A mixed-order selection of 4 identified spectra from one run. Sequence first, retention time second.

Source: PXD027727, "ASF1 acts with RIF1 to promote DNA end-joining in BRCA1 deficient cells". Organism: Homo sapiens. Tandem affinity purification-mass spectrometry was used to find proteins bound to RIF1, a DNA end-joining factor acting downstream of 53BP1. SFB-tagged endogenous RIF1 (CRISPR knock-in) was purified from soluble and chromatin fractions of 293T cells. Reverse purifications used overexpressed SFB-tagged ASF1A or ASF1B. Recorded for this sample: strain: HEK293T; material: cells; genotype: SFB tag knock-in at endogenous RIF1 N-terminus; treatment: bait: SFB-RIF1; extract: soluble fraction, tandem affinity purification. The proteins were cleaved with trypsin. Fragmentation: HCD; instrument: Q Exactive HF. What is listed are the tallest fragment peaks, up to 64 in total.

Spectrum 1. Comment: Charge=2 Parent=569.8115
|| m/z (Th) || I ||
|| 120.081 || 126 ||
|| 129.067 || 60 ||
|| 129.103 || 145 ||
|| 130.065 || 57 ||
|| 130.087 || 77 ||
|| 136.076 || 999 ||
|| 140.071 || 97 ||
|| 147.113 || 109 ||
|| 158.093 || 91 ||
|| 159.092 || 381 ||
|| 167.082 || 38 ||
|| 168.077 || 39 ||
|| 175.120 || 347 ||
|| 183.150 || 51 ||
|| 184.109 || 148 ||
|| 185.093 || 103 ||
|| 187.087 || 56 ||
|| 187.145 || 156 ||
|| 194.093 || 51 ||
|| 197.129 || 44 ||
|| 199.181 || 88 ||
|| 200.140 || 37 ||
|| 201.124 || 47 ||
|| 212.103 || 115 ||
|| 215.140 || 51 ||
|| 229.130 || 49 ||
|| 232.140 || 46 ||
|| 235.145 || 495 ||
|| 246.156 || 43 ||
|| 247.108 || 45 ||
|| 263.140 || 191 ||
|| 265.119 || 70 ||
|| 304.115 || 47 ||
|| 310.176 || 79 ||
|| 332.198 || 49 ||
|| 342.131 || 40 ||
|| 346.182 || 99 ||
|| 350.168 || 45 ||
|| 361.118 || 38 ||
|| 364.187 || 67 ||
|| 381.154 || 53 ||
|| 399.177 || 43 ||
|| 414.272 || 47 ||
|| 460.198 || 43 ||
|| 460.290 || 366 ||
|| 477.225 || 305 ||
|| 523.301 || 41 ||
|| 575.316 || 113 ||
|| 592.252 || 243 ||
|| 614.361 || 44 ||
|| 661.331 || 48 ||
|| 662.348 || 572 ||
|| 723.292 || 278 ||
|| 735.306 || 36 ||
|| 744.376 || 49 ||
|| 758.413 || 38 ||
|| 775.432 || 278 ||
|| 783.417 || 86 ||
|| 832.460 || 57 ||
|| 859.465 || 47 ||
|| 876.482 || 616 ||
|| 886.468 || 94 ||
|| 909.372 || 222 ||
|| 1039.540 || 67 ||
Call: VYTISDTIAR (99%)
Peaks accounted for: [(175.120, "y1"), (246.156, "y2"), (460.290, "y4"), (575.316, "y5"), (662.348, "y6"), (775.432, "y7"), (876.482, "y8"), (1039.540, "y9"), (263.140, "b2"), (364.187, "b3"), (158.093, "y1-NH3"), (229.130, "y2-NH3"), (758.413, "y7-NH3"), (346.182, "b3-H2O"), (235.145, "a2"), (187.145, "internal TI-CO"), (197.129, "internal TI-H2O"), (201.124, "internal IS"), (215.140, "internal TI"), (247.108, "internal YT-H2O"), (265.119, "internal YT"), (304.115, "internal SDT"), (136.076, "Y immonium")]
Retention time: 48.0 min

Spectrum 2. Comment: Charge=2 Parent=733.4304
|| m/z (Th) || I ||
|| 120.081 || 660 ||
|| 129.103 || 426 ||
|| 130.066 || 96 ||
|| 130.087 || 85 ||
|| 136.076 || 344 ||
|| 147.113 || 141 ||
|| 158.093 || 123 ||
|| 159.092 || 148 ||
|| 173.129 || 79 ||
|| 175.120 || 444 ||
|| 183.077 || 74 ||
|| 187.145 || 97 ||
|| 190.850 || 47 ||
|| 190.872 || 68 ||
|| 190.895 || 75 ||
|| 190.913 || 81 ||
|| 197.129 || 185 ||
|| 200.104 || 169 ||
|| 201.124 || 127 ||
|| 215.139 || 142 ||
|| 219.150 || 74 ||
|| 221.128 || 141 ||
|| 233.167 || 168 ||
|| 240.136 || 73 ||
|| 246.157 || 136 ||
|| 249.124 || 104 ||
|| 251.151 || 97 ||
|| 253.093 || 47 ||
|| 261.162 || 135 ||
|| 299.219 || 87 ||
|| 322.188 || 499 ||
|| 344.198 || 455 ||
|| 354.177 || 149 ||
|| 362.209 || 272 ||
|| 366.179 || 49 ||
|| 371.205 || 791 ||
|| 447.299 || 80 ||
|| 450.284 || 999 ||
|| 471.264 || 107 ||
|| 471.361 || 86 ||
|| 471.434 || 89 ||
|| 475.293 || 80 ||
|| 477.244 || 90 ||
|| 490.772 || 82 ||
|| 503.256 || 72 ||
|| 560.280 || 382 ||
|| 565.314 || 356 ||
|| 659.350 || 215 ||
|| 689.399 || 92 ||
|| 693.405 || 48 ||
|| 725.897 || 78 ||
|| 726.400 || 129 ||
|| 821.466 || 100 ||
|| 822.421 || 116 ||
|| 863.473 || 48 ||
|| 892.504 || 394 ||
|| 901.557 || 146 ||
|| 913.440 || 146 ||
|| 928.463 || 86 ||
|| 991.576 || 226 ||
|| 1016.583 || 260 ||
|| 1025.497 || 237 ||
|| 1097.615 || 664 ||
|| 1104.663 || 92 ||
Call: LTFLVAQKDFRK (99%)
Peaks accounted for: [(147.113, "y1"), (450.284, "y3"), (565.314, "y4"), (693.405, "y5"), (821.466, "y6"), (892.504, "y7"), (991.576, "y8"), (1104.663, "y9"), (215.139, "b2"), (362.209, "b3"), (475.293, "b4"), (901.557, "b8"), (1016.583, "b9"), (129.103, "y1-H2O"), (130.087, "y1-NH3"), (197.129, "b2-H2O"), (344.198, "b3-H2O"), (187.145, "a2"), (447.299, "a4"), (120.081, "F immonium")]
Retention time: 51.9 min

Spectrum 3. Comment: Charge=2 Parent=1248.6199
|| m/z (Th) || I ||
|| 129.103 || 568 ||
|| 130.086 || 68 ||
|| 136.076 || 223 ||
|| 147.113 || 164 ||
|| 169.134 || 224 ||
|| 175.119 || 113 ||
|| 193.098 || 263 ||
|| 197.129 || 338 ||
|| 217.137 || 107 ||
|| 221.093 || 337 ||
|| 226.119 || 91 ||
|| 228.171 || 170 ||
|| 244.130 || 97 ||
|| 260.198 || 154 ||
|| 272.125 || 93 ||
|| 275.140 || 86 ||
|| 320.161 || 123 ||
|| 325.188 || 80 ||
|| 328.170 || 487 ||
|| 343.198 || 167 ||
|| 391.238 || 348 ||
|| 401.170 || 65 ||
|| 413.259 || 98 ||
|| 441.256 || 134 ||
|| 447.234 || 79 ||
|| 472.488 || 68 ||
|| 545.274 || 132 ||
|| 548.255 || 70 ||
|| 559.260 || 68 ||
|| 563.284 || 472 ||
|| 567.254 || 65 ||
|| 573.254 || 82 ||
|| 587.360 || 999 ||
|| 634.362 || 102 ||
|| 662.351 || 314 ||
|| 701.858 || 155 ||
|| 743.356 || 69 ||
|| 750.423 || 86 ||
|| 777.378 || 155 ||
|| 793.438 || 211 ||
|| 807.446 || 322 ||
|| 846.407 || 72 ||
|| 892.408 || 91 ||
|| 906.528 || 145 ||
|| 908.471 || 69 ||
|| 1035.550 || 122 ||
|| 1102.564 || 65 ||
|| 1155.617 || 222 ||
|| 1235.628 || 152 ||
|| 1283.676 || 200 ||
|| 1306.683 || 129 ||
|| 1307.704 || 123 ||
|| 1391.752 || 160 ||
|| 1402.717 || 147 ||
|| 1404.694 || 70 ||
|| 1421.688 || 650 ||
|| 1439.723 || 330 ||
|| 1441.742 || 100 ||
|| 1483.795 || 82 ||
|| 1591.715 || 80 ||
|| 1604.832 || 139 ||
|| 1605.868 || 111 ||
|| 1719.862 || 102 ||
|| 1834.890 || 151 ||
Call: GYVKDVDDGLQAAEEVGYPVMIK (99%)
Peaks accounted for: [(147.113, "y1"), (260.198, "y2"), (391.238, "y3"), (587.360, "y5"), (750.423, "y6"), (807.446, "y7"), (1035.550, "y9"), (1235.628, "y11"), (1306.683, "y12"), (1604.832, "y15"), (1719.862, "y16"), (1834.890, "y17"), (221.093, "b2"), (320.161, "b3"), (563.284, "b5"), (662.351, "b6"), (777.378, "b7"), (892.408, "b8"), (129.103, "y1-H2O"), (130.086, "y1-NH3"), (545.274, "b5-H2O"), (193.098, "a2"), (169.134, "internal PV-CO"), (197.129, "internal PV"), (228.171, "internal VK"), (244.130, "internal KD"), (272.125, "internal AAE"), (328.170, "internal PVM"), (343.198, "internal VKD"), (401.170, "internal DDGL"), (441.256, "internal PVMI"), (136.076, "Y immonium")]
Retention time: 69.1 min

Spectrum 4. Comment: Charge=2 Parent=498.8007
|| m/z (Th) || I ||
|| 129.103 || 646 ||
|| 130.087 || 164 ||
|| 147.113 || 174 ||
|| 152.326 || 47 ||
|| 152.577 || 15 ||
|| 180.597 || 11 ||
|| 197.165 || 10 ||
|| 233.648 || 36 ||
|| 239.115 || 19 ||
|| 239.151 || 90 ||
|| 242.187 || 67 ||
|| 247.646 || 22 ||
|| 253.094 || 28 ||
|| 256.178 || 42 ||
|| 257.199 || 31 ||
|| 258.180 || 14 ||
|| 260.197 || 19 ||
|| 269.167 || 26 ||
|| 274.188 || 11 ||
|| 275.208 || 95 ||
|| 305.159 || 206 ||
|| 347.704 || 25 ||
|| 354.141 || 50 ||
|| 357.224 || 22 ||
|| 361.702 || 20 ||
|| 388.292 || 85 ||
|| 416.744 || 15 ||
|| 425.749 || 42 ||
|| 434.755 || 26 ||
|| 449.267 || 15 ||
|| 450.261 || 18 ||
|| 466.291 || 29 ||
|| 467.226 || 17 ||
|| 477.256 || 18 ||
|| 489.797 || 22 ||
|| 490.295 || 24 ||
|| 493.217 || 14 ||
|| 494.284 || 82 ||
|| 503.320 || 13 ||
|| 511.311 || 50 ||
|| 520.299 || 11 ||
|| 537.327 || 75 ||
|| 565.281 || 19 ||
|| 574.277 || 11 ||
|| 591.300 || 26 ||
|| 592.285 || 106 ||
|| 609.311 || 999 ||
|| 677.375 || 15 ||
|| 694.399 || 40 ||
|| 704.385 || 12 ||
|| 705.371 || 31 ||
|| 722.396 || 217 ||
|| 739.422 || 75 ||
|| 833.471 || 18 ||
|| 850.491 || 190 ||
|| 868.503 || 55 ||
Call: VRTHDLKK (99%)
Peaks accounted for: [(147.113, "y1"), (275.208, "y2"), (388.292, "y3"), (503.320, "y4"), (449.267, "y7(2+)"), (256.178, "b2"), (357.224, "b3"), (494.284, "b4"), (247.646, "b4(2+)"), (609.311, "b5"), (305.159, "b5(2+)"), (722.396, "b6"), (361.702, "b6(2+)"), (850.491, "b7"), (425.749, "b7(2+)"), (129.103, "y1-H2O"), (130.087, "y1-NH3"), (257.199, "y2-H2O"), (258.180, "y2-NH3"), (239.151, "b2-NH3"), (477.256, "b4-NH3"), (591.300, "b5-H2O"), (592.285, "b5-NH3"), (704.385, "b6-H2O"), (705.371, "b6-NH3"), (833.471, "b7-NH3"), (416.744, "b7-H2O(2+)"), (466.291, "a4"), (694.399, "a6"), (489.797, "parent-H2O(2+)"), (239.115, "internal TH"), (242.187, "internal LK"), (253.094, "internal HD"), (354.141, "internal THD"), (467.226, "internal THDL"), (490.295, "parent-H2O(2+) iso1")]
Retention time: 10.3 min